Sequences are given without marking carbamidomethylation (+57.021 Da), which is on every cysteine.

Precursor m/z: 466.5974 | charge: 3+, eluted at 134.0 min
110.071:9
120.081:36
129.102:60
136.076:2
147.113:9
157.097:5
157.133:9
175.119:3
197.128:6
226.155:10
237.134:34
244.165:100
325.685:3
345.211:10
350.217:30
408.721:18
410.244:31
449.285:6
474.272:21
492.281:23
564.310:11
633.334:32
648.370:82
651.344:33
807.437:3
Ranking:
1. VHLVDSVGVFTPK - confident
Elemental formula: C65H104N16O18 | Error: -0.8 ppm | Backbone bonds with an ion: 11 of 12 | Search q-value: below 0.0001 | From protein: Elongation factor 4 (lepA, Q88MY7) | Protein positions: 234-246 | Taxon: Pseudomonas putida | Measured neutral mass: 1396.770 Da
Assigned peaks: y2 244.165; y6 648.370; y1-H2O 129.102; imm F 120.081; b2 237.134; b6 651.344; b6-H2O 633.334; b3 350.217; y4 492.281; y4-H2O 474.272; b5 564.310; y2-H2O 226.155; y3 345.211; imm H 110.071; y1 147.113; b4 449.285; int. VG 157.097; b8 807.437

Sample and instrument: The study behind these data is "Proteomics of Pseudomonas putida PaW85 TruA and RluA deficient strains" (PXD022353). The sample was obtained from Pseudomonas putida KT2440. Sample conditions: strain: PaW85 (KT2440 isogenic); material: whole cells; genotype: rluA deletion; medium: M9 glucose + casamino acids; time: mid-log phase. The digestion used trypsin. Analysis was carried out on LTQ Orbitrap XL.